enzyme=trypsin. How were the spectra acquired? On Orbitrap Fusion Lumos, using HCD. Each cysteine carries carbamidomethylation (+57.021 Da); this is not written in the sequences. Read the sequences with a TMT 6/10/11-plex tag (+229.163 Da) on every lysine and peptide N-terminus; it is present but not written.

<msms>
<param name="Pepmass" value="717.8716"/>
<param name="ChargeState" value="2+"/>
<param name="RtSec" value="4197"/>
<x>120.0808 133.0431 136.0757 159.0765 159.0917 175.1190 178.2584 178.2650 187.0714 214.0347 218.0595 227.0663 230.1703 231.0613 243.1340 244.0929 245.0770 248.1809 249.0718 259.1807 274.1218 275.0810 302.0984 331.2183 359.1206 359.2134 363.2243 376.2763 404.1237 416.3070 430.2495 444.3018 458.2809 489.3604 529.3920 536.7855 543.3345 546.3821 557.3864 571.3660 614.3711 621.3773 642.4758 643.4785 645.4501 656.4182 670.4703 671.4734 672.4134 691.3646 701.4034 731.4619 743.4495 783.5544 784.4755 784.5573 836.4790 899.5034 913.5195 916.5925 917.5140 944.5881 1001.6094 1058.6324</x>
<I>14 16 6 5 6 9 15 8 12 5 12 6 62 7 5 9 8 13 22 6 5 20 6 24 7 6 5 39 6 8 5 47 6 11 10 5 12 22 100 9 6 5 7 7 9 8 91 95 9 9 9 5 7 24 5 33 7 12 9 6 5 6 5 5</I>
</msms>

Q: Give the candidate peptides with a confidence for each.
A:
* TLLLLCGGEDD (0.99)

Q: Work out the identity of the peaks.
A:
133.04	C(cam) immonium
230.17	cleaved tag
231.06	y2-H2O
244.09	internal-GGE
249.07	y2
275.08	internal-CGG
302.10	internal-GED
331.22	b1
359.12	internal-GGED
404.12	internal-CGGE
416.31	a2
444.30	b2
529.39	a3
557.39	b3
642.48	a4
670.47	b4
783.55	b5

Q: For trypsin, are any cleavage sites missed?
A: Zero.